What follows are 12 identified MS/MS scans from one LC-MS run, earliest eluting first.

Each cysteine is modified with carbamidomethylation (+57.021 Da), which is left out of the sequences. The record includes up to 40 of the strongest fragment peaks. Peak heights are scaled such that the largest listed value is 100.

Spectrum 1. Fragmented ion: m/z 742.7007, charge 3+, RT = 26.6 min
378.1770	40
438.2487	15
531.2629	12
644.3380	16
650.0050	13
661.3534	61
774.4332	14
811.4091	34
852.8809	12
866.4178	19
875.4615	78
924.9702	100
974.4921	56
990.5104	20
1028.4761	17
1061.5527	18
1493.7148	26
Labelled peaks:
661.3534 → y6+
774.4332 → y7+ +L
438.2487 → y8++ +T
990.5104 → y9+ +D
1061.5527 → y10+ +A
924.9702 → y17++
974.4921 → y18++ +V
650.0050 → y18+++
866.4178 → y16-H2O++
Peptide: DYVVEKNSETADTLGKEAEK [0.90]
Modified residues: none
Calculated mass: 2225.0699 Da

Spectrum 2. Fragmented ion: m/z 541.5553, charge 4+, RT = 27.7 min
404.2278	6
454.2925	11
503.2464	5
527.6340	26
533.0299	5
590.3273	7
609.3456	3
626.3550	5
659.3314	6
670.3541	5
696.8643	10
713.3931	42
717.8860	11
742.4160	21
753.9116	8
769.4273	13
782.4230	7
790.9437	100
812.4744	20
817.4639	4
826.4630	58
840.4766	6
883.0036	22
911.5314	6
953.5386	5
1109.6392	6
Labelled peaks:
626.3550 → y6+
713.3931 → y7+ +S
812.4744 → y8+ +V
911.5314 → y9+ +V
742.4160 → y14++
790.9437 → y15++ +P
527.6340 → y15+++
826.4630 → y16++ +A
883.0036 → y17++ +I
769.4273 → b15++
609.3456 → y6-NH3+
782.4230 → y15-NH3++
817.4639 → y16-H2O++
670.3541 → internal PTDRTV
Peptide: NQGVIAPTDRTVVVSTAHGLK [0.90]
Modified residues: none
Calculated mass: 2162.1808 Da

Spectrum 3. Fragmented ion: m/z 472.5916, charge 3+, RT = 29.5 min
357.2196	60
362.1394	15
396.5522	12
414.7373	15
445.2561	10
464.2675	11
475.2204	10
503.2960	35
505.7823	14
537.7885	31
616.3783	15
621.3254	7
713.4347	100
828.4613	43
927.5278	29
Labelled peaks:
503.2960 → y4+
616.3783 → y5+ +L
713.4347 → y6+ +P
357.2196 → y6++
828.4613 → y7+ +D
414.7373 → y7++
927.5278 → y8+ +V
464.2675 → y8++
537.7885 → y9++ +M[+15.9949]
396.5522 → y10+++ +I
621.3254 → b11++
362.1394 → internal M[+15.9949]VD
475.2204 → internal IM[+15.9949]VD
Peptide: EVIM[+15.9949]VDPLEAKR [0.99]
Modified residues: oxidation on M4
Calculated mass: 1414.7490 Da

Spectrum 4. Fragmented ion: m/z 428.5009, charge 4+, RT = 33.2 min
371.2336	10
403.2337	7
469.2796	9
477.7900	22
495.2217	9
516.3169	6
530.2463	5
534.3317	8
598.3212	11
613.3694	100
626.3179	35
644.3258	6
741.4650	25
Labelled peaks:
403.2337 → y3+ +IDR
516.3169 → y4+ +L
613.3694 → y5+ +P
741.4650 → y6+ +K
371.2336 → y6++
477.7900 → y8++ +NV
534.3317 → y9++ +I
644.3258 → b6+
469.2796 → y8-NH3++
626.3179 → b6-H2O+
Peptide: ESAKDIINVKPLIDR [0.90]
Modified residues: none
Calculated mass: 1709.9676 Da

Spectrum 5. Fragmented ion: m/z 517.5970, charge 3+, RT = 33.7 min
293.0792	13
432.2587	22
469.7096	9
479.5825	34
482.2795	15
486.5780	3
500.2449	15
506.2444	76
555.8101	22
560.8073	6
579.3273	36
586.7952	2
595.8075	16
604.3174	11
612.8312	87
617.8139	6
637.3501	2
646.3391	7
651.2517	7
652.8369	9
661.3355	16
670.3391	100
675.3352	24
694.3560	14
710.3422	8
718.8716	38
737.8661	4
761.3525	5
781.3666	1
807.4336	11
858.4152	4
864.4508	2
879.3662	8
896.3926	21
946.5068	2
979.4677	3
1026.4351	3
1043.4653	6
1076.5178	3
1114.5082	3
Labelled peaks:
432.2587 → y4+
579.3273 → y5+ +F
694.3560 → y6+ +D
807.4336 → y7+ +L
482.2795 → y8++ +R
555.8101 → y9++ +F
612.8312 → y10++ +N
670.3391 → y11++ +D
718.8716 → y12++ +P
479.5825 → y12+++
946.5068 → y8-NH3+
604.3174 → y10-NH3++
661.3355 → y11-H2O++
Peptide: NPDNFRLDFAVSR [0.99]
Modified residues: none
Calculated mass: 1549.7637 Da

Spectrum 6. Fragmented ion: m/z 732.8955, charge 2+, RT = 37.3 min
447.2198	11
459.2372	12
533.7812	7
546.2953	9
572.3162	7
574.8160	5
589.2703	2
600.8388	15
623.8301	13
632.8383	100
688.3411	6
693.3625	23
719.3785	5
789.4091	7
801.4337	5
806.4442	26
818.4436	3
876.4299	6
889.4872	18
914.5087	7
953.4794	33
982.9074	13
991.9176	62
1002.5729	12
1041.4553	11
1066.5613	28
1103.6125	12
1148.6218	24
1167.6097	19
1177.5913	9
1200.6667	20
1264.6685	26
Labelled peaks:
447.2198 → y4+
546.2953 → y5+ +V
693.3625 → y6+ +F
806.4442 → y7+ +I
953.4794 → y8+ +M[+15.9949]
1066.5613 → y9+ +I
533.7812 → y9++
1167.6097 → y10+ +T
1264.6685 → y11+ +P
632.8383 → y11++
789.4091 → y7-NH3+
889.4872 → y8-CH4SO+
1103.6125 → y10-CH4SO+
1200.6667 → y11-CH4SO+
600.8388 → y11-CH4SO++
623.8301 → y11-H2O++
572.3162 → internal PTIM[+15.9949]I
719.3785 → internal PTIM[+15.9949]IF
Peptide: SIPTIM[+15.9949]IFVNGEK [0.99]
Modified residues: oxidation on M6
Calculated mass: 1463.7694 Da

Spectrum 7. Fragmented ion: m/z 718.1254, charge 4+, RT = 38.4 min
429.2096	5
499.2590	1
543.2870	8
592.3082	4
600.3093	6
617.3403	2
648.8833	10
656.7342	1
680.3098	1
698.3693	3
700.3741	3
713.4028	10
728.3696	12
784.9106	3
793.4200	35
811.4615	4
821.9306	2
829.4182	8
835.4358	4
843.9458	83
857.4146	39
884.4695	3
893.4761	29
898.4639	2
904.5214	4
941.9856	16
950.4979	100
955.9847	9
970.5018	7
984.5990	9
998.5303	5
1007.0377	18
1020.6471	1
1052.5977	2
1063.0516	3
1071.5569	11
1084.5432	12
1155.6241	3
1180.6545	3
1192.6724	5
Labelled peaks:
648.8833 → y11++
713.4028 → y12++ +E
793.4200 → y13++ +C
843.9458 → y14++ +T
893.4761 → y15++ +V
950.4979 → y16++ +N
1007.0377 → y17++ +I
1071.5569 → y18++ +E
543.2870 → b5+
600.3093 → b6+ +G
728.3696 → b7+ +Q
857.4146 → b8+ +E
429.2096 → b8++
970.5018 → b9+ +I
1084.5432 → b10+ +N
592.3082 → b11++ +V
698.3693 → y6-NH3+
811.4615 → y7-NH3+
1052.5977 → y9-NH3+
1180.6545 → y10-NH3+
784.9106 → y13-NH3++
835.4358 → y14-NH3++
884.4695 → y15-H2O++
941.9856 → y16-NH3++
998.5303 → y17-NH3++
1063.0516 → y18-NH3++
700.3741 → a7+
829.4182 → a8+
Peptide: GRDTLGQEINVTCEVQQLLGNNRVR [0.90]
Modified residues: only the fixed ones
Calculated mass: 2868.4624 Da

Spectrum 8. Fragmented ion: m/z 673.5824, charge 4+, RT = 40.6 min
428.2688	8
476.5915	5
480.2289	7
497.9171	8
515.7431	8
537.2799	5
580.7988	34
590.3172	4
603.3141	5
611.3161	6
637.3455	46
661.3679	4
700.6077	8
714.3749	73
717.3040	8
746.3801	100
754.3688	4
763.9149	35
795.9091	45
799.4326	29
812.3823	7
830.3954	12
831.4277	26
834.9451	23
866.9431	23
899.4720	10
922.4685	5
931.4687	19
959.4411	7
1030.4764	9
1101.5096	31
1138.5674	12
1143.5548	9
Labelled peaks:
428.2688 → y4+
537.2799 → y9++
580.7988 → y10++ +S
637.3455 → y11++ +I
746.3801 → y13++ +M[+15.9949]A
497.9171 → y13+++
795.9091 → y14++ +V
831.4277 → y15++ +A
866.9431 → y16++ +A
931.4687 → y17++ +E
717.3040 → b7+
830.3954 → b8+ +I
959.4411 → b9+ +E
480.2289 → b9++
1030.4764 → b10+ +A
515.7431 → b10++
1101.5096 → b11+ +A
1143.5548 → y10-NH3+
714.3749 → y13-CH4SO++
763.9149 → y14-CH4SO++
799.4326 → y15-CH4SO++
834.9451 → y16-CH4SO++
899.4720 → y17-CH4SO++
922.4685 → y17-H2O++
812.3823 → b8-H2O+
Peptide: EKGEDASIEAAVM[+15.9949]AISSCLREPVGR [0.90]
Modified residues: oxidation on M13
Calculated mass: 2690.3004 Da

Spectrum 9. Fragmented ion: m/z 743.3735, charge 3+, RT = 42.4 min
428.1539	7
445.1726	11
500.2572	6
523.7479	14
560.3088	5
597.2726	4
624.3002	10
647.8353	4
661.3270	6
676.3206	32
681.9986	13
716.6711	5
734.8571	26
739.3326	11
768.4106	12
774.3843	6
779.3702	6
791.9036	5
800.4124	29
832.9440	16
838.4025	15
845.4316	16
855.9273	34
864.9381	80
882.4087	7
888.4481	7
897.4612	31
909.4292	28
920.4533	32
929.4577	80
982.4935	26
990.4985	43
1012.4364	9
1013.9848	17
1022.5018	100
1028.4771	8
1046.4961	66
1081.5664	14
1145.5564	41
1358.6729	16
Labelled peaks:
624.3002 → y5+
739.3326 → y6+ +D
838.4025 → y7+ +V
909.4292 → y8+ +A
1046.4961 → y9+ +H
523.7479 → y9++
1145.5564 → y10+ +V
1358.6729 → y12+ +NV
800.4124 → y14++ +LQ
864.9381 → y15++ +E
929.4577 → y16++ +E
1022.5018 → y17++ +W
681.9986 → y17+++
500.2572 → b4+
560.3088 → y5-CH4SO+
982.4935 → y9-CH4SO+
1028.4771 → y9-H2O+
1081.5664 → y10-CH4SO+
734.8571 → y13-H2O++
768.4106 → y14-CH4SO++
791.9036 → y14-NH3++
855.9273 → y15-H2O++
897.4612 → y16-CH4SO++
920.4533 → y16-H2O++
990.4985 → y17-CH4SO++
1013.9848 → y17-NH3++
445.1726 → internal WEE
Peptide: AIWEELQNVVHAVDQM[+15.9949]TTK [0.99]
Modified residues: oxidation on M16
Calculated mass: 2227.0943 Da

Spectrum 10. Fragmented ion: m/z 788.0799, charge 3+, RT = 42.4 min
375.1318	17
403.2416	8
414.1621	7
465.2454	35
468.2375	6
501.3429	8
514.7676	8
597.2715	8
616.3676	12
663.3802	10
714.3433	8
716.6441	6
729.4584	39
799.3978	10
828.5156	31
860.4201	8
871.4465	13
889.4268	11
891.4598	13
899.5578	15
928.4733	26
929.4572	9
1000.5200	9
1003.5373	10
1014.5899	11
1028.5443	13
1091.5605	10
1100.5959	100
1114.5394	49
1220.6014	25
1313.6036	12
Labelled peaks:
501.3429 → y4+
616.3676 → y5+ +D
729.4584 → y6+ +I
828.5156 → y7+ +V
899.5578 → y8+ +A
1014.5899 → y9+ +D
871.4465 → b9+
928.4733 → b10+ +G
1114.5394 → b12+ +AD
Peptide: SDLGGAKIEGADFSDAVIDLLQK [0.90]
Modified residues: none
Calculated mass: 2361.2064 Da

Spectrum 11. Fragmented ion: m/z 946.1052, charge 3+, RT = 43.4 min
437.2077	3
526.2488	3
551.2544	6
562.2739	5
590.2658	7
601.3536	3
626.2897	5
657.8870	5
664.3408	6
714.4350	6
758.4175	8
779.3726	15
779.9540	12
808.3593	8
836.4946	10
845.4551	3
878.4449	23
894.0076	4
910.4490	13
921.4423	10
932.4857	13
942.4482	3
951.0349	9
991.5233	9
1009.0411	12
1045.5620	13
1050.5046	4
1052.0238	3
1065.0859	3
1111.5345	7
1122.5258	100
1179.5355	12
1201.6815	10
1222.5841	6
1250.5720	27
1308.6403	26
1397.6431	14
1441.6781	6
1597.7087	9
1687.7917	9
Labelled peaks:
910.4490 → y7+
1122.5258 → y9+ +PD
1308.6403 → y11+ +SV
808.3593 → b7+
921.4423 → b8+ +L
1050.5046 → b9+ +E
1179.5355 → b10+ +E
590.2658 → b10++
1250.5720 → b11+ +A
1397.6431 → b12+ +F
1597.7087 → b14-H2O+
1222.5841 → a11+
Peptide: RFDSSTNLEEAFMSVPDLETMNFR [0.90]
Modified residues: none
Calculated mass: 2835.2844 Da

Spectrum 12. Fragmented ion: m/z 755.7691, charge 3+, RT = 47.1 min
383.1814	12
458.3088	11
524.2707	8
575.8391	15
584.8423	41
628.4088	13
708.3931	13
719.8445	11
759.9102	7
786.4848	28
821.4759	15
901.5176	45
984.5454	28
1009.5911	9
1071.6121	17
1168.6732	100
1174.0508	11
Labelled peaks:
458.3088 → y4+
628.4088 → y6+ +GL
786.4848 → y8+ +GT
901.5176 → y9+ +D
1071.6121 → y11+ +GI
1168.6732 → y12+ +P
584.8423 → y12++
708.3931 → b7+
821.4759 → b8+ +L
984.5454 → b9+ +Y
575.8391 → y12-H2O++
524.2707 → internal PESPL
Peptide: APESPLLLYLPGIDGTGLGLIR [0.90]
Modified residues: none
Calculated mass: 2264.2780 Da

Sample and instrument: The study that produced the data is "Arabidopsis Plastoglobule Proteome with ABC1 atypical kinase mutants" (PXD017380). Material from Arabidopsis thaliana was analysed. Experimental condition: strain: Col-0; time: 2.5 weeks growth; medium: soil, 16 hour photoperiod. The protease used was trypsin. Acquired on Q Exactive.